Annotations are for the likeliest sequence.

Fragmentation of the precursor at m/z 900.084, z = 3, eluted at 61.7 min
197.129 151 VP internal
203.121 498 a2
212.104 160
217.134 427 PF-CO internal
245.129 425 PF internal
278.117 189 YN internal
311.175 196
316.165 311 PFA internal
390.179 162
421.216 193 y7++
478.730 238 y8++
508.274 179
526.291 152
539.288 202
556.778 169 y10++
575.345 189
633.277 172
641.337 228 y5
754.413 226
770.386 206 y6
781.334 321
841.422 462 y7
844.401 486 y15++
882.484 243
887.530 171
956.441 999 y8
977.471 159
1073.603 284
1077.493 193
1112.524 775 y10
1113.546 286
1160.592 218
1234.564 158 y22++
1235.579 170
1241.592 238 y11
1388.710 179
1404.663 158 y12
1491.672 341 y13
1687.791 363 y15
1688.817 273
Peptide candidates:
* MVPFAGYNMPVSYEGVN(deam)AEHETVR - 0.90
PTMs: deamidation on N17
Molecular formula: C119H176N30O38S2
Explained intensity: 63%
Backbone bonds with an ion: 10 of 23
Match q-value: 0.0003
Neutral mass: 2697.230 Da
Stretches of unproven order: M1-V2, P3-M9, P10-V11, G15-V16, H20-R24

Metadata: This one is from Maribacter sp. MAR_2009_72. The sample: strain: MAR_2009_72 (DSM 29384); material: cells; medium: HaHa_100V with 0.3 g/L casamino acids; treatment: galactose; dose: 2 g/L; time: harvest at OD600 0.25. Protein cleavage by trypsin. MS instrument: Q Exactive HF | fragmentation: HCD.